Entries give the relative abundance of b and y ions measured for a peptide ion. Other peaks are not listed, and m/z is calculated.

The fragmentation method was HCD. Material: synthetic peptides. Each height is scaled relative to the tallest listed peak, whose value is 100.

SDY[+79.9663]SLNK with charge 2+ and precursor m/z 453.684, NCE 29
147.113 34 y1
203.066 36 b2
261.156 57 y2
374.240 13 y3
410.168 11 y6(2+)
446.096 36 b3
461.272 35 y4
533.128 19 b4
646.212 3 b5
704.302 100 y5
819.328 53 y6

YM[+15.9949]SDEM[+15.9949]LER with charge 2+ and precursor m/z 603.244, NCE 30
175.119 11 y1
304.162 8 y2
311.106 28 b2
398.138 3 b3
417.246 6 y3
521.713 13 y8(2+)
564.281 7 y4
693.324 12 y5
808.351 13 y6
895.383 100 y7
1042.418 10 y8

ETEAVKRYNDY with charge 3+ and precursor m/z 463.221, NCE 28
182.081 78 y1
231.098 10 b2
297.108 15 y2
429.709 20 y6(2+)
479.243 29 y7(2+)
489.256 12 b8(2+)
514.762 93 y8(2+)
579.283 100 y9(2+)
603.791 5 b10(2+)
629.807 34 y10(2+)
730.315 7 y5
858.410 12 y6

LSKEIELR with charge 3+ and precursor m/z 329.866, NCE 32
175.119 22 y1
288.203 48 y2
394.237 8 y6(2+)
417.246 21 y3
437.753 3 y7(2+)
458.261 4 b4
530.330 37 y4
659.372 100 y5
787.467 1 y6

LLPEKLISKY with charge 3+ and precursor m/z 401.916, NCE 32
182.081 42 y1
199.108 100 y3(2+)
227.175 45 b2
310.176 43 y2
376.239 9 y6(2+)
397.208 64 y3
489.287 79 y8(2+)
510.292 35 y4
581.366 32 b5
623.376 30 y5
751.471 44 y6
880.514 34 y7

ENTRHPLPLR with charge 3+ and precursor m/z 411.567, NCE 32
175.119 28 y1
193.132 4 y3(2+)
288.203 3 y2
298.200 9 y5(2+)
319.654 6 b5(2+)
366.729 1 y6(2+)
368.180 5 b6(2+)
385.256 100 y3
424.722 2 b7(2+)
444.780 2 y7(2+)
473.249 2 b8(2+)
495.304 8 y8(2+)
498.340 13 y4
501.242 26 b4
552.325 8 y9(2+)
595.393 23 y5
638.300 34 b5
732.452 2 y6

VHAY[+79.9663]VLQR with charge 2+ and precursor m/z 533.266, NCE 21
175.119 5 y1
237.135 62 b2
303.178 2 y2
308.172 12 b3
416.262 2 y3
483.731 64 y7(2+)
515.330 1 y4
650.270 2 b5
758.360 16 y5
763.354 6 b6
829.397 100 y6
891.412 5 b7

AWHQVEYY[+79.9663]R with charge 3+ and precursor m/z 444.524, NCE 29
175.119 28 y1
291.110 7 y3(2+)
395.183 16 b3
418.149 51 y2
523.241 28 b4
537.724 21 y7(2+)
581.212 100 y3
630.763 4 y8(2+)
710.255 19 y4
809.323 11 y5
937.382 5 y6

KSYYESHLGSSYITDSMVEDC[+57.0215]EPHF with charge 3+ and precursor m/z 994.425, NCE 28
166.086 10 y1
303.145 27 y2
400.198 100 y3
576.770 13 b10(2+)
620.286 38 b11(2+)
689.271 28 y5
701.817 63 b12(2+)
758.359 56 b13(2+)
804.298 47 y6
866.397 41 b15(2+)
895.394 31 b7
909.913 48 b16(2+)
933.341 90 y7
975.433 24 b17(2+)
1008.479 29 b8
1024.967 18 b18(2+)
1032.409 66 y8
1163.450 15 y9
1250.482 25 y10
1365.509 16 y11
1466.556 24 y12

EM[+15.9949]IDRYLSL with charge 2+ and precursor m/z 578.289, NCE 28
132.102 35 y1
219.134 100 y2
277.085 19 b2
331.152 1 b5(2+)
332.218 3 y3
412.684 10 b6(2+)
440.250 2 y7(2+)
469.226 5 b7(2+)
512.742 7 b8(2+)
651.382 10 y5
766.409 37 y6
824.361 19 b6
879.493 65 y7
937.445 43 b7
1024.477 12 b8
1026.529 2 y8

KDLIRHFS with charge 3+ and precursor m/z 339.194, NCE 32
106.050 41 y1
244.129 16 b2
253.118 48 y2
313.703 10 b5(2+)
357.213 11 b3
382.232 27 b6(2+)
386.727 11 y6(2+)
390.177 25 y3
444.240 25 y7(2+)
470.297 26 b4
546.278 61 y4
626.398 12 b5
659.362 100 y5